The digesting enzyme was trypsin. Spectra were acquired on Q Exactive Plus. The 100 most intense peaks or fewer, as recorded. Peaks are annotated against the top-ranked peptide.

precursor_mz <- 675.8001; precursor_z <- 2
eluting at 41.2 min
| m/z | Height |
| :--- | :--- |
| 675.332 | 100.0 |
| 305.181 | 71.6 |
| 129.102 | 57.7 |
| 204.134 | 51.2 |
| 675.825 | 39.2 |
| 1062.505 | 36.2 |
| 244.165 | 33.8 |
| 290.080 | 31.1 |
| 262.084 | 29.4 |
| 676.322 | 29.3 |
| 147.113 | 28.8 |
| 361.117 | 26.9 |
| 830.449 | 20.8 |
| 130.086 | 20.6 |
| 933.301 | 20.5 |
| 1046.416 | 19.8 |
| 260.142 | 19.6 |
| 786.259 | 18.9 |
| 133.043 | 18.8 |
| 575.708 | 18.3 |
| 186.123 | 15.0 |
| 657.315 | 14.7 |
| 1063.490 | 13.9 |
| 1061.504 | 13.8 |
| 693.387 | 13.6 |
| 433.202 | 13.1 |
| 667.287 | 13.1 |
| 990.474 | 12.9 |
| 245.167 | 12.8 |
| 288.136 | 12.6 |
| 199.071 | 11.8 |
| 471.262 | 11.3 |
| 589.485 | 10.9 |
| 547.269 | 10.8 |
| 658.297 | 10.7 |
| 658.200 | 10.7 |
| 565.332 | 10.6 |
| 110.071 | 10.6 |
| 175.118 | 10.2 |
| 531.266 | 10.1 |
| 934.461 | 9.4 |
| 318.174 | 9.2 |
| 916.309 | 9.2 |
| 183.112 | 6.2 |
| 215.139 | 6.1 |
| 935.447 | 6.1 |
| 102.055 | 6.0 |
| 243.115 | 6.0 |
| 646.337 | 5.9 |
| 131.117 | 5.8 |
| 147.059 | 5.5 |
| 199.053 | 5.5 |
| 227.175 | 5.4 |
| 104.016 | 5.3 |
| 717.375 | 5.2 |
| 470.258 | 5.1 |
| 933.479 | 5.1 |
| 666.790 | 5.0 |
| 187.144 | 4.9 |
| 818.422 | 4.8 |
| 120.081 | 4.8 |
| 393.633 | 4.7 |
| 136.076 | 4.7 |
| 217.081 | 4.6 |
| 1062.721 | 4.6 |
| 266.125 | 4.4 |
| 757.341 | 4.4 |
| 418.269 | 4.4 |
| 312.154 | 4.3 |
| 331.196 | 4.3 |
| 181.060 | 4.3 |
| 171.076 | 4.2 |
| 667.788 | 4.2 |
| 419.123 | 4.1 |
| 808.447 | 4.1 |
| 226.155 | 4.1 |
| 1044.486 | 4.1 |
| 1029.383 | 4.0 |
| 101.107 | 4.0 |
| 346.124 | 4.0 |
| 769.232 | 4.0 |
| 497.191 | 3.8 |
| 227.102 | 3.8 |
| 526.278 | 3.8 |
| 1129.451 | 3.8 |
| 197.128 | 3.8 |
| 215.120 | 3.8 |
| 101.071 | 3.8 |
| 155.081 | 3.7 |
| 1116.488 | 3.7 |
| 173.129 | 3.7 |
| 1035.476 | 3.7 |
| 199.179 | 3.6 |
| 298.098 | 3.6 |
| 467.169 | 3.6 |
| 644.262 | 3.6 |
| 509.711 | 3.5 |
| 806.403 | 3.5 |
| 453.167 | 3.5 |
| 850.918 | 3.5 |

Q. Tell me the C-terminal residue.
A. Lysine, i.e. K.

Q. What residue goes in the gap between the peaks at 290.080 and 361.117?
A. With a residue mass of 71.037, alanine (A) matches the gap of 71.037.

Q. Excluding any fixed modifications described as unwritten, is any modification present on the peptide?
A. Yes, as follows: carbamidomethylation on C1 and carbamidomethylation on C4.

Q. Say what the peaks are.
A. y1 (147.113), y2 (204.134), y3 (305.181), y4 (418.269), y5 (565.332), y6 (693.387), y7 (830.449), y8 (990.474), y9 (1061.504), y9^2 (531.266), b2 (290.080), b3 (361.117), b5 (658.200), b6 (786.259), b6^2 (393.633), b7^2 (467.169), b8 (1046.416), y1-18 (129.102), y1-17 (130.086), y2-18 (186.123), y9-17 (1044.486), b6-17 (769.232), b7-17 (916.309), b8-17 (1029.383), b9-18 (1129.451), a1 (133.043), a2 (262.084), prec-18^2 (666.790), prec-17^2 (667.287), internal IT-28 (187.144), internal IT-18 (197.128), internal IT (215.139), internal HQ (266.125), internal C[+57.0215]H (298.098), internal AC[+57.0215]HQ (497.191), internal HQFI (526.278), imm Q (101.071), imm K (101.107), imm E (102.055), imm H (110.071), imm F (120.081), prec-17^2 M+1 (667.788)

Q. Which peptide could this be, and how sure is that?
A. C[+57.0215]EAC[+57.0215]HQFITGK (prob. 99%)

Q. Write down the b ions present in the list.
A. b2, b3, b5, b6, b7 and b8.

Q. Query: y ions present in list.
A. y1, y2, y3, y4, y5, y6, y7, y8 and y9.

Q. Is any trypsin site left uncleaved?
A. None were missed.